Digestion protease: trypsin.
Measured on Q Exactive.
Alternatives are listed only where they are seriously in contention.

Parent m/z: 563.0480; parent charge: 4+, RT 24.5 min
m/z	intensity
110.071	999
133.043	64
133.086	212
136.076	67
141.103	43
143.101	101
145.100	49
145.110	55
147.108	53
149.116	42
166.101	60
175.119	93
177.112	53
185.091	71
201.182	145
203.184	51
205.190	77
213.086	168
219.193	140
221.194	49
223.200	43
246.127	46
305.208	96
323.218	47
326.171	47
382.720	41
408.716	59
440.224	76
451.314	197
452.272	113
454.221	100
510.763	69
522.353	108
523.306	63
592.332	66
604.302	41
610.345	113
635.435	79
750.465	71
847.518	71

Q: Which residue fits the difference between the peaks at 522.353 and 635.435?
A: Gap: 113.082 | Match: leucine or isoleucine (L/I) | Residue mass: 113.084

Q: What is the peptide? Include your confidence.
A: (+304.21)-FASHC(+57.02)LMNHPDLAK(+304.21) [confident]

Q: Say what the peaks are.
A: {"H immonium": 110.071, "C(cam) immonium": 133.043, "PD-CO internal": 185.091, "PD internal": 213.086, "tag ion": 305.208, "PDL internal": 326.171, "y1": 451.314, "b1": 452.272, "b5^2": 454.221, "b6^2": 510.763, "y2": 522.353, "b2": 523.306, "b3-H2O": 592.332, "b3": 610.345, "y3": 635.435, "y4": 750.465, "y5": 847.518}